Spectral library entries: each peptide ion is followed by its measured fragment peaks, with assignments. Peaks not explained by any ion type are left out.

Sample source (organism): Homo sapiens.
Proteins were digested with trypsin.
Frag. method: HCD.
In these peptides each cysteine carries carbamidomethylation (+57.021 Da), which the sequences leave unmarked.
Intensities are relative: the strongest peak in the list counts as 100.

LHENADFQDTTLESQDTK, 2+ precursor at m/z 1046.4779
110.07, 14 [imm(H)]
129.10, 7 [y1-H2O]
130.09, 4 [y1-NH3]
147.11, 6 [y1]
223.15, 12 [a2]
230.15, 6 [y2-H2O]
248.16, 37 [y2]
251.15, 100 [b2]
267.11, 6 [internal HE]
362.18, 5 [b3-H2O]
363.19, 16 [y3]
380.19, 44 [b3]
452.19, 4 [internal HENA]
491.25, 8 [y4]
494.23, 13 [b4]
537.28, 5 [a5]
560.26, 4 [y5-H2O]
565.27, 24 [b5]
578.28, 50 [y5]
663.27, 5 [b6-NH3]
680.30, 25 [b6]
689.31, 6 [y6-H2O]
707.32, 31 [y6]
820.40, 17 [y7]
827.37, 16 [b7]
921.45, 14 [y8]
955.42, 12 [b8]
981.43, 8 [y17-NH3²⁺]
989.93, 25 [y17²⁺]
1022.50, 25 [y9]
1037.47, 18 [prec-H2O²⁺]
1037.97, 33 [prec-NH3²⁺]
1070.45, 18 [b9]
1137.52, 21 [y10]
1171.51, 6 [b10]
1248.55, 9 [y11-NH3]
1254.54, 4 [b11-H2O]
1265.58, 20 [y11]
1272.55, 7 [b11]
1367.62, 4 [b12-H2O]
1368.61, 6 [b12-NH3]
1385.63, 10 [b12]
1412.65, 25 [y12]
1514.68, 15 [b13]
1527.68, 20 [y13]
1598.72, 7 [y14]
1599.73, 9 [y14 isotope]
1712.77, 22 [y15]
1729.76, 4 [b15]
1823.78, 5 [y16-H2O]
1841.81, 24 [y16]
1844.80, 14 [b16]
How sure: 99%

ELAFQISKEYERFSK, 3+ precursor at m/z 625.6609
120.08, 58 [imm(F)]
129.10, 51 [y1-H2O]
130.09, 11 [y1-NH3]
136.08, 16 [imm(Y)]
147.11, 10 [y1]
191.12, 30 [internal AF-CO]
201.12, 5 [internal IS]
214.15, 19 [internal QI-CO]
215.14, 100 [a2]
216.13, 19 [y2-H2O]
219.11, 14 [internal AF]
225.12, 15 [b2-H2O]
234.14, 10 [y2]
242.15, 9 [internal QI]
243.13, 20 [b2]
276.13, 37 [internal FQ]
286.15, 5 [internal ER]
296.16, 11 [b3-H2O]
314.17, 5 [b3]
347.17, 25 [internal AFQ]
381.21, 8 [y3]
443.23, 6 [b4-H2O]
460.25, 5 [internal LAFQ]
537.31, 11 [y4]
543.78, 12 [y8²⁺]
578.29, 7 [y9-H2O²⁺]
587.30, 32 [y9²⁺]
643.84, 31 [y10²⁺]
666.35, 15 [y5]
698.86, 21 [y11-H2O²⁺]
699.36, 52 [y11-NH3²⁺]
707.87, 22 [y11²⁺]
781.40, 26 [y12²⁺]
808.42, 14 [y13-NH3²⁺]
816.92, 32 [y13²⁺]
829.42, 36 [y6]
940.45, 12 [y7-H2O]
958.46, 51 [y7]
1086.56, 18 [y8]
1155.59, 7 [y9-H2O]
1173.59, 69 [y9]
1286.67, 25 [y10]
How sure: 99%

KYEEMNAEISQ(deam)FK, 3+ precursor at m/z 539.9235
102.06, 60 [imm(E)]
104.05, 49 [imm(M)]
120.08, 39 [imm(F)]
129.10, 69 [y1-H2O]
130.09, 25 [y1-NH3]
136.08, 36 [imm(Y)]
147.11, 53 [y1]
158.09, 10 [internal NA-CO]
173.09, 13 [internal AE-CO]
173.13, 11 [internal IS-CO]
183.11, 10 [internal IS-H2O]
186.09, 13 [internal NA]
199.07, 8 [internal SQ(deam)-H2O]
201.09, 23 [internal AE]
201.12, 24 [internal IS]
217.08, 20 [internal SQ(deam)]
259.09, 7 [internal EE]
276.17, 7 [y2-H2O]
292.17, 9 [b2]
293.12, 9 [internal YE]
294.18, 79 [y2]
312.16, 16 [internal EIS-H2O]
330.17, 9 [internal EIS]
405.22, 15 [y3-H2O]
421.21, 12 [b3]
422.16, 8 [internal YEE]
423.23, 10 [y3]
510.26, 100 [y4]
532.24, 10 [b4-H2O]
550.25, 42 [b4]
623.34, 98 [y5]
663.28, 12 [b5-H2O]
681.30, 35 [b5]
734.38, 19 [y6-H2O]
752.39, 40 [y6]
778.31, 17 [b6-NH3]
795.34, 27 [b6]
823.42, 22 [y7]
866.38, 18 [b7]
937.46, 7 [y8]
978.39, 13 [b8-NH3]
995.42, 13 [b8]
How sure: 99%